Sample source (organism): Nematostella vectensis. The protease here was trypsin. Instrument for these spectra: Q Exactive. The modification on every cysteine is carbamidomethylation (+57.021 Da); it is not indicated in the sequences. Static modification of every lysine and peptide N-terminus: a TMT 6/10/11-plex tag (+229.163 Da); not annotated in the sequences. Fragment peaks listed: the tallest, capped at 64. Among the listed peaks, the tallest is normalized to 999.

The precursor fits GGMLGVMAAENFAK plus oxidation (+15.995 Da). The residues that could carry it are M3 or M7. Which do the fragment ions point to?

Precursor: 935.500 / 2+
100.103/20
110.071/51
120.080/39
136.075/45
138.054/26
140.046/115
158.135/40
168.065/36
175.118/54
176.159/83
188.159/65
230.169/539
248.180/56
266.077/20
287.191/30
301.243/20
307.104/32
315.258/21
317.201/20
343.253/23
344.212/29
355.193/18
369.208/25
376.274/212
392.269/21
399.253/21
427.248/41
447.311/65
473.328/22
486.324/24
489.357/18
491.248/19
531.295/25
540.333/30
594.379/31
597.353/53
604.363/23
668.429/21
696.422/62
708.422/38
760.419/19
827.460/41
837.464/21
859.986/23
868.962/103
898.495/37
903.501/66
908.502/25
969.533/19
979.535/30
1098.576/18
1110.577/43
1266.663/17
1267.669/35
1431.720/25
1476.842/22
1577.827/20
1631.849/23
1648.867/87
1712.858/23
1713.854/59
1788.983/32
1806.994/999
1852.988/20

Assigned site M3: GGM(ox)LGVMAAENFAK. The signal assigned to b3+ at 491.248, b6+ at 760.419 and y8+ at 1110.577 is compatible with M3 and not with M7.

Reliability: almost certain
Fragment assignments:
tag ion 230.169
y1+ 376.274
p-CH4SO++ 903.501
y2+ 447.311
b6-CH4SO+ 696.422
b5-CH4SO+ 597.353
y8+ 1110.577
b7-CH4SO+ 827.460
b3-CH4SO+ 427.248
immonium F 120.080
y4+ 708.422
b8-CH4SO+ 898.495
y3+ 594.379
b1+ 287.191
b4-CH4SO+ 540.333
y7+ 979.535
b2+ 344.212
y6+ 908.502
y5+ 837.464
b3+ 491.248
b6+ 760.419
b9-CH4SO+ 969.533
b10-CH4SO+ 1098.576
y10+ 1266.663